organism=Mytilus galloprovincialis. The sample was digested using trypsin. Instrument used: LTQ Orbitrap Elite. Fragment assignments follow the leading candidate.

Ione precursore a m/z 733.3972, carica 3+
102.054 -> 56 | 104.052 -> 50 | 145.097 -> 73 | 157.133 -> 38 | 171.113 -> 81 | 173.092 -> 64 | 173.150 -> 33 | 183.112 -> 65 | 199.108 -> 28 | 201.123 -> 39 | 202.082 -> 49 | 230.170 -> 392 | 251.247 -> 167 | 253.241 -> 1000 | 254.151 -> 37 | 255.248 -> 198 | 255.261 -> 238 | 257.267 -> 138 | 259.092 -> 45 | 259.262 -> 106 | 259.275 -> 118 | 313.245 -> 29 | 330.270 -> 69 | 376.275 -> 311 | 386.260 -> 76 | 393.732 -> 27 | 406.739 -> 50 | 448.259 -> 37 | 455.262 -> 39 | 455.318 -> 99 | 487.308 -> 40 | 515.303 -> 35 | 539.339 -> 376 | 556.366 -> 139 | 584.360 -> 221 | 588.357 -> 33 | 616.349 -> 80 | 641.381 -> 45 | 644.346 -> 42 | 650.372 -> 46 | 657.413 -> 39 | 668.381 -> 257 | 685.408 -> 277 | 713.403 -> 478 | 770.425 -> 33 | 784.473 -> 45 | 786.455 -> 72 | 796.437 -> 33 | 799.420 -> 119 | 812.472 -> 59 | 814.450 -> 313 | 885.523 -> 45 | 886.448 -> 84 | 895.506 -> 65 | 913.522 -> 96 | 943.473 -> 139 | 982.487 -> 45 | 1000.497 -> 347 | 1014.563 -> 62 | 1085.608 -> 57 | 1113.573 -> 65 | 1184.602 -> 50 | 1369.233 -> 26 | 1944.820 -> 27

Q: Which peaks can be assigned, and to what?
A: y1 at 376.275, y2 at 539.339, y3 at 668.381, y4 at 799.420, y5 at 886.448, y6 at 943.473, y7 at 1000.497, y8 at 1113.573, b2 at 199.108, b3 at 556.366, b4 at 685.408, b5 at 814.450, b6 at 913.522, b7 at 1014.563, b8 at 1085.608, y3-H2O at 650.372, y7-H2O at 982.487, b5-H2O at 796.437, b6-H2O at 895.506, b6-H2O++ at 448.259, a2 at 171.113, a4 at 657.413, a5 at 786.455, a6 at 885.523, internal TA-CO at 145.097, internal TA at 173.092, internal VT-H2O at 183.112, internal VT at 201.123, internal GGS at 202.082, internal EE at 259.092, internal PK(+229.16) at 455.318, internal K(+229.16)E at 487.308, internal PK(+229.16)E at 584.360, internal K(+229.16)EE at 616.349, internal PK(+229.16)EE at 713.403, internal PK(+229.16)EEV at 812.472, imm(E) at 102.054, imm(M) at 104.052, whole tag at 230.170

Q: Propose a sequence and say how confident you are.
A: TPK(+229.16)EEVTALGGSMEYK(+229.16) 99%

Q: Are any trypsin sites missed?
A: 1, located after K3.

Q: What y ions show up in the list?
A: y1, y2, y3, y4, y5, y6, y7 and y8.